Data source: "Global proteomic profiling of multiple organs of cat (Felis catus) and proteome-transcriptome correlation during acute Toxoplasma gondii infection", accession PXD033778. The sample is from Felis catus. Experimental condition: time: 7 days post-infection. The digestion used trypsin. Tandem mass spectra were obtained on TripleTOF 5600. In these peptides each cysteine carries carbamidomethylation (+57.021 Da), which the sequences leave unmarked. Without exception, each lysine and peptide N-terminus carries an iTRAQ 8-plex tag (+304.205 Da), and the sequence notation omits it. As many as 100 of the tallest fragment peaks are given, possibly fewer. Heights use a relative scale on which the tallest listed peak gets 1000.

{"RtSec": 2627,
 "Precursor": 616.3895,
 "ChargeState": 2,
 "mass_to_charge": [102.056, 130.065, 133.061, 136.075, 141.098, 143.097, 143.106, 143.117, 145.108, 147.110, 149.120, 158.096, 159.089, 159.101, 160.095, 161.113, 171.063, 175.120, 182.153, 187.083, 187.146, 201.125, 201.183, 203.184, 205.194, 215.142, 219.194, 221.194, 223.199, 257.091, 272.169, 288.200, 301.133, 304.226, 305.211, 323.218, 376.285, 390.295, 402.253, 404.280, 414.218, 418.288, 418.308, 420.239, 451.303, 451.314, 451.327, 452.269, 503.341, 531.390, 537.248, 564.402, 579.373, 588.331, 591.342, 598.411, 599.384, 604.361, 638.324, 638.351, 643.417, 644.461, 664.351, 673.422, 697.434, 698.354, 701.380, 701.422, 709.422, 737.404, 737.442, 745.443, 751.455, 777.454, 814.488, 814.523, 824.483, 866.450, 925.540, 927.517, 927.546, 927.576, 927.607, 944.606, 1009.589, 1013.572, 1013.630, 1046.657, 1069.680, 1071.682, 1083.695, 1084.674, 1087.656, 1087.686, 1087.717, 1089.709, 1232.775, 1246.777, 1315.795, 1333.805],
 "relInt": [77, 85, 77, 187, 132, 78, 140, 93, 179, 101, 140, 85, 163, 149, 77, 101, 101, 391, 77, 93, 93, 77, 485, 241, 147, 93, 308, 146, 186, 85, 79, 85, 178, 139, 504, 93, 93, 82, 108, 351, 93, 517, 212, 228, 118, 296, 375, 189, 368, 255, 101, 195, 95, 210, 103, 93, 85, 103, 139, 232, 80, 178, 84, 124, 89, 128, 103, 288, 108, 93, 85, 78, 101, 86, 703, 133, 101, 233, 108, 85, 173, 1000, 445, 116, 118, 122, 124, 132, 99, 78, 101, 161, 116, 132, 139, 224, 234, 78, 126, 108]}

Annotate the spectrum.
175.120 -> y1 +R; 288.200 -> y2 +L; 402.253 -> y3 +N; 588.331 -> y4 +W; 701.422 -> y5 +I; 814.488 -> y6 +I; 418.308 -> b1 +I; 531.390 -> b2 +I; 644.461 -> b3 +I; 944.606 -> b5 +WN; 158.096 -> y1-NH3; 927.546 -> b5-NH3; 390.295 -> a1; 159.089 -> imm(W)

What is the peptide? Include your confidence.
IIIWNLR 0.99

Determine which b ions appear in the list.
b1, b2, b3 and b5.

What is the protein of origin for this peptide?
CW-type domain-containing protein (MORC3, A0ABI8AHC2), residues 196 to 202.

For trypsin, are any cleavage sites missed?
No missed cleavages.

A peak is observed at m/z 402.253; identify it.
m/z 402.253 is identified as y3, representing the last 3 residues (NLR), charge 1+.